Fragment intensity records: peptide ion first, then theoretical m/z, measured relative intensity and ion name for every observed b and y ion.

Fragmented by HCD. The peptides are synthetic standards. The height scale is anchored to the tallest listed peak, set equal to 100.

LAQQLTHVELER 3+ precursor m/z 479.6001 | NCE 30
175.119	27 y1
185.128	50 b2
391.711	11 y6(2+)
417.246	5 y3
442.235	31 y7(2+)
498.777	15 y8(2+)
546.288	27 y4
562.807	18 y9(2+)
626.836	48 y10(2+)
645.357	20 y5
662.354	100 y11(2+)
883.463	15 y7

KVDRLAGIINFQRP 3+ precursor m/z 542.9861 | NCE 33
116.071	6 y1
228.171	1 b2
250.153	1 b4(2+)
272.172	8 y2
274.153	3 y4(2+)
306.695	1 b5(2+)
331.174	2 y5(2+)
342.214	4 b6(2+)
343.198	1 b3
370.724	11 b7(2+)
387.716	2 y6(2+)
400.230	19 y3
427.266	33 b8(2+)
483.808	8 b9(2+)
499.299	3 b4
540.830	6 b10(2+)
547.299	39 y4
614.364	2 b11(2+)
642.880	9 y11(2+)
661.342	100 y5
678.393	2 b12(2+)
683.420	3 b6
700.394	34 y12(2+)
740.441	26 b7
749.928	64 y13(2+)
756.444	1 b13(2+)
774.426	36 y6
853.525	43 b8
887.510	2 y7
944.531	4 y8
966.609	4 b9
1015.568	2 y9
1080.652	2 b10
1128.652	1 y10

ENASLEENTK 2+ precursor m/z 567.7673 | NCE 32
147.113	23 y1
244.093	31 b2
315.130	11 b3
362.203	26 y3
491.246	40 y4
620.289	86 y5
733.373	81 y6
820.405	100 y7
891.442	58 y8

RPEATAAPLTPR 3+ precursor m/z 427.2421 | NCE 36
175.119	19 y1
254.161	14 b2
272.172	24 y2
278.148	1 b5(2+)
292.182	25 y5(2+)
313.666	1 b6(2+)
373.219	39 y3
383.204	14 b3
454.241	11 b4
486.303	56 y4
555.289	36 b5
583.356	100 y5
626.326	73 b6
654.393	7 y6
697.363	22 b7
725.430	4 y7

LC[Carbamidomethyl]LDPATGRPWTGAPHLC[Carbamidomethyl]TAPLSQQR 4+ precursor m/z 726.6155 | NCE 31
175.119	2 y1
274.122	54 b2
303.178	1 y2
364.706	2 y6(2+)
387.206	4 b3
431.236	1 y3
502.233	7 b4
518.268	2 y4
530.764	1 y9(2+)
577.619	1 b16(3+)
587.306	1 y10(2+)
599.286	1 b5
615.314	10 b17(3+)
631.352	1 y5
640.656	1 y17(3+)
655.835	2 y11(2+)
670.323	1 b6
704.362	11 y12(2+)
711.697	2 y19(3+)
728.405	19 y6
739.880	1 y13(2+)
745.380	2 y20(3+)
748.869	1 b14(2+)
768.391	1 y14(2+)
769.059	4 y21(3+)
796.065	5 b22(3+)
797.396	1 b15(2+)
799.442	7 y7
801.410	100 y22(3+)
818.915	1 y15(2+)
825.075	1 b23(3+)
839.752	26 y23(3+)
865.925	2 b16(2+)
877.447	34 y24(3+)
900.490	8 y8
930.790	8 y25(3+)
960.481	2 y17(2+)
1060.520	13 y9
1067.042	1 y19(2+)
1117.566	1 y20(2+)
1153.085	1 y21(2+)
1173.604	6 y10
1201.611	2 y22(2+)
1259.124	1 y23(2+)
1310.663	1 y11
1407.716	1 y12

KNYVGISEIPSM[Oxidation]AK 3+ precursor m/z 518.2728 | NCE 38
136.074	7 Imm-Y
147.113	6 y1
218.150	6 y2
243.145	9 b2
275.139	23 y5(2+)
281.653	1 b5(2+)
331.681	1 y6(2+)
365.185	10 y3
381.711	1 b7(2+)
406.208	6 b3
452.217	20 y4
505.277	8 b4
549.270	100 y5
562.298	24 b5
662.354	7 y6
668.334	1 b12(2+)
675.382	15 b6
762.414	5 b7
791.397	1 y7
878.429	2 y8
891.457	14 b8
1004.541	1 b9

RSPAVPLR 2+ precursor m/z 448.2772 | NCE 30
175.119	100 y1
244.140	15 b2
304.679	9 b6(2+)
326.711	18 y6(2+)
370.227	4 y7(2+)
385.256	21 y3
412.230	12 b4
484.324	10 y4
511.299	81 b5
555.361	8 y5
608.352	2 b6
652.414	65 y6
721.436	54 b7
739.446	55 y7

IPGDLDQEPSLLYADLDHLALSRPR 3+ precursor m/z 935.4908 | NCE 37
175.119	14 y1
211.144	8 b2
272.172	13 y2
383.193	24 b4
475.288	35 y8(2+)
589.344	29 y10(2+)
699.426	10 y6
763.907	5 y13(2+)
812.510	5 y7
820.449	12 y14(2+)
920.507	14 y16(2+)
949.569	48 y8
969.034	100 y17(2+)
1033.555	18 y18(2+)
1064.596	4 y9
1097.584	22 y19(2+)
1155.098	19 y20(2+)
1177.680	13 y10
1211.640	5 y21(2+)
1297.664	14 y23(2+)

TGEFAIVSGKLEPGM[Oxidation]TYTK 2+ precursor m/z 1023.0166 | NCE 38
147.113	18 y1
159.076	44 b2
248.160	22 y2
288.119	100 b3
411.224	24 y3
435.187	36 b4
506.225	93 b5
512.271	26 y4
619.309	19 b6
813.381	76 y7
942.424	9 y8
1055.508	8 y9
1103.609	8 b11
1240.624	9 y11
1327.656	8 y12

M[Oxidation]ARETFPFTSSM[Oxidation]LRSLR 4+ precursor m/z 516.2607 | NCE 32
175.119	14 y1
288.203	3 y2
303.139	7 b5(2+)
425.200	3 b7(2+)
437.568	34 y11(3+)
439.747	2 y7(2+)
483.263	21 y8(2+)
504.223	7 b4
533.787	100 y9(2+)
605.271	53 b5
607.322	80 y10(2+)
655.848	81 y11(2+)
752.340	85 b6

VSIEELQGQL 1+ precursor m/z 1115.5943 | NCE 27
187.108	4 b2
260.160	16 y2
300.192	8 b3
317.182	20 y3
429.234	38 b4
445.241	78 y4
558.277	87 b5
671.361	100 b6
687.367	17 y6
799.420	86 b7
816.410	10 y7
856.441	58 b8
929.494	8 y8
984.500	48 b9

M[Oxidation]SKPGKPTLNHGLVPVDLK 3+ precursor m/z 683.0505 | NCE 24
147.113	23 y1
235.075	15 b2
260.197	79 y2
363.170	20 b3
489.293	13 y9(2+)
571.345	25 y5
604.316	36 b11(2+)
632.827	18 b12(2+)
738.903	33 b14(2+)
783.497	13 y7
840.519	23 y8
842.991	86 y16(2+)
894.477	100 b17(2+)
951.019	21 b18(2+)

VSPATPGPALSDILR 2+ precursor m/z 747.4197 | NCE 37
175.119	6 y1
187.108	3 b2
284.160	1 b3
288.203	2 y2
355.198	2 b4
401.287	12 y3
442.764	11 y8(2+)
456.245	2 b5
471.274	2 y9(2+)
516.314	2 y4
519.801	13 y10(2+)
570.325	4 y11(2+)
603.346	9 y5
654.370	1 y13(2+)
716.430	8 y6
787.467	5 y7
884.520	14 y8
941.541	18 y9
1038.594	100 y10
1139.642	7 y11
1210.679	4 y12
1307.732	3 y13